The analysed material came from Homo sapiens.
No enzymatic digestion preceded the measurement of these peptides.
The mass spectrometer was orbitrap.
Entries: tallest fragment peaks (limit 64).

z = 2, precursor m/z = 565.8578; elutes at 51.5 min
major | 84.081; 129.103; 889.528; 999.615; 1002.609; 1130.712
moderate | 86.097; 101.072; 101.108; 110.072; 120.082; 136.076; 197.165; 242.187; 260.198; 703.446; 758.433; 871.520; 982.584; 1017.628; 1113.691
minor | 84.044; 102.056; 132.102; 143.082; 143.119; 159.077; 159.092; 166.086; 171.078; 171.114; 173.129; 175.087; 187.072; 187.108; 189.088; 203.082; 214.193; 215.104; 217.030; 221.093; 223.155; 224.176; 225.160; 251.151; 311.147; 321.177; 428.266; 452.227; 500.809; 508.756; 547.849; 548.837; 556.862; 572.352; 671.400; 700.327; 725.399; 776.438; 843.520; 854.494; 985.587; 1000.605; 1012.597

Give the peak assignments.
84.081 [immonium K-NH3] | 86.097 [immonium L/I] | 101.108 [a1] | 132.102 [y1] | 159.092 [immonium W] | 214.193 [a2] | 224.176 [b2-H2O] | 225.160 [b2-NH3] | 242.187 [b2] | 260.198 [y2] | 428.266 [b3] | 671.400 [b5] | 703.446 [y6] | 758.433 [b6] | 843.520 [a7] | 854.494 [b7-NH3] | 871.520 [b7] | 889.528 [y7] | 982.584 [b8-NH3] | 985.587 [y8-NH3] | 999.615 [b8] | 1002.609 [y8] | 1130.712 [parent]

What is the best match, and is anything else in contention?
KLWSRSLKL (prob. 99%)